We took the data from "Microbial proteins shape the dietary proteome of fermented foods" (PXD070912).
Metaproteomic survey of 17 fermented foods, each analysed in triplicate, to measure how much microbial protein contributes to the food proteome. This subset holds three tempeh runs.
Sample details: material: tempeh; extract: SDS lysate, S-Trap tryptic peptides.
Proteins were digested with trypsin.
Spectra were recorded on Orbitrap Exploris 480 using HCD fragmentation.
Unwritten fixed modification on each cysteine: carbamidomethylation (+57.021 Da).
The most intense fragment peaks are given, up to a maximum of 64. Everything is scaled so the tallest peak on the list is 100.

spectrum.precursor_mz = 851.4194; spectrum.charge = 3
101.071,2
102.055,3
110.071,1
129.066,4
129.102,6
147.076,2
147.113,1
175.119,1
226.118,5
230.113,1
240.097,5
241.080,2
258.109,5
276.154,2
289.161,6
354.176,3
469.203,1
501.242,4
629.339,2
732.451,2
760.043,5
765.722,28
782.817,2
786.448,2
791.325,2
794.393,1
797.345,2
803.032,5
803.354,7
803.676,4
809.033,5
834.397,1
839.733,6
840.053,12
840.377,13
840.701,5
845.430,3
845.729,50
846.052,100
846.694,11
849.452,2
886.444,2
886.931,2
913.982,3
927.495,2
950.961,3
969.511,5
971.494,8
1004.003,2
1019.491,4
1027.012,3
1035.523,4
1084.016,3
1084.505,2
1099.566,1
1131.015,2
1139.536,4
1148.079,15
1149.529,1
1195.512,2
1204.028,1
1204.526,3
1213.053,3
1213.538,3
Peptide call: EQPQQN[Deamidated]ECQIQKLNALKPDNR 0.95
Modified residues: deamidation on N6; Monoisotopic mass: 2551.2449 Da; Precursor mass error: -3.3 ppm; Backbone bonds with an ion: 11 of 20; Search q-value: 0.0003
Interpreted peaks:
101.071,Imm-Q
102.055,a1+
175.119,y1+
230.113,a2+
240.097,b2-H2O+
241.080,b2-NH3+
258.109,b2+
289.161,y2+
501.242,y4+
629.339,y5+
765.722,y19+++
849.452,y14++
913.982,y15++
927.495,y8+
971.494,y16++
1027.012,y17-NH3++
1035.523,y17++
1099.566,y18++
1148.079,y19++